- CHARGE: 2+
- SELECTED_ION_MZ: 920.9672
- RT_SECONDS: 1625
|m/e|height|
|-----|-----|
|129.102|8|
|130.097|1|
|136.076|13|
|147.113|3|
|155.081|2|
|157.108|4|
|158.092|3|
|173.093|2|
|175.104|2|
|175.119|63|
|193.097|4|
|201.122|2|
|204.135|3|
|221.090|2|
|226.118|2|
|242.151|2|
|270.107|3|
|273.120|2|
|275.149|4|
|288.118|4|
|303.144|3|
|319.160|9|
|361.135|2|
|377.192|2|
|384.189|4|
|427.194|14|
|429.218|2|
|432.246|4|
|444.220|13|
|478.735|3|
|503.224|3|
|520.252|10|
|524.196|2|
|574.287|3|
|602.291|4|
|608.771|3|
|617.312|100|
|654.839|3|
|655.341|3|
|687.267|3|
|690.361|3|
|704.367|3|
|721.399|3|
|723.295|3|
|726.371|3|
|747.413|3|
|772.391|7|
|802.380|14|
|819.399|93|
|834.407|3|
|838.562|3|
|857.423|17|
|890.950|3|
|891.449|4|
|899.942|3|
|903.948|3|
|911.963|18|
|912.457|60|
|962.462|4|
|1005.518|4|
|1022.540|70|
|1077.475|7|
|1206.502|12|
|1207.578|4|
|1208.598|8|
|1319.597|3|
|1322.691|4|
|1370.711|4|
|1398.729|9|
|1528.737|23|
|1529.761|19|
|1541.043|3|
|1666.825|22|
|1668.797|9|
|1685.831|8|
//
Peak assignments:
  136.076 Y immonium
  155.081 PG internal
  157.108 y1-H2O
  158.092 y1-NH3
  175.119 y1
  201.122 LS internal
  226.118 APG internal
  270.107 PGD internal
  273.120 y2-NH3
  303.144 b2-NH3
  427.194 y4-NH3
  444.220 y4
  478.735 b8++
  503.224 b4-NH3
  520.252 b4
  602.291 y6
  654.839 b12-H2O++
  655.341 b12-NH3++
  690.361 b13-H2O++
  704.367 b6
  772.391 y8
  802.380 b7-NH3
  819.399 b7
  834.407 y16-NH3++
  911.963 p-H2O++
  912.457 p-NH3++
  1005.518 y10-NH3
  1022.540 y10
  1208.598 y12
  1666.825 b16
Hits:
1. RYAEIADHLGLSAPGDR | 99%
Mods: none | Monoisotopic mass: 1839.9228 Da | Explained intensity: 58% | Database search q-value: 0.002 | Residues whose order the peaks leave open: R1-E4, G10-L11, S12-A13, P14-D16

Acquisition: Sample: Salmonella enterica subsp. enterica serovar Cerro. Cleavage enzyme: trypsin. The instrument used was Q Exactive.